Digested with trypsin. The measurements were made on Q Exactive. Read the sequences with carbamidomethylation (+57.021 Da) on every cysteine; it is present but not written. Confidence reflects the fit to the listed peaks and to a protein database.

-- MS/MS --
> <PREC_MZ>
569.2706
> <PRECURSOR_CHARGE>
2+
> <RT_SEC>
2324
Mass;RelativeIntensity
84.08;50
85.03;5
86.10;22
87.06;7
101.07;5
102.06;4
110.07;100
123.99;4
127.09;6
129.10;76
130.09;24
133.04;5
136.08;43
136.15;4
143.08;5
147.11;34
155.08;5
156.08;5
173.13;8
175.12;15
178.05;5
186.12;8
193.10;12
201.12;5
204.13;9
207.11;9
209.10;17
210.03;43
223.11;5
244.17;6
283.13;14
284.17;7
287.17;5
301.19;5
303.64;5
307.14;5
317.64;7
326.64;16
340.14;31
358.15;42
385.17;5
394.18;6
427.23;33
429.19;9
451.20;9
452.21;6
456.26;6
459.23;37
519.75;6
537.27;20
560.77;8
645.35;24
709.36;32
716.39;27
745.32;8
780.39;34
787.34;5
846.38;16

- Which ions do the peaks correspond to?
  147.11,y1 +K
204.13,y2 +G
452.21,y4 +TM[Oxidation]
709.36,y7 +GSL
780.39,y8 +A
459.23,y9²⁺ +H
358.15,b3 +GYH
429.19,b4 +A
129.10,y1-H2O
130.09,y1-NH3
186.12,y2-H2O
287.17,y3-CH4SO
645.35,y7-CH4SO
716.39,y8-CH4SO
427.23,y9-CH4SO²⁺
340.14,b3-H2O
193.10,a2
537.27,p-CH4SO²⁺
173.13,int. SL-CO
201.12,int. SL
209.10,int. HA
84.08,imm(K-NH3)
86.10,imm(L/I)
110.07,imm(H)
136.08,imm(Y)

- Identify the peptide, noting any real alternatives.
  GYHAGSLTM[Oxidation]GK
Match confidence: 0.99

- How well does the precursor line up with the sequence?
  The error is -1.6 ppm relative to the theoretical m/z of 569.2715.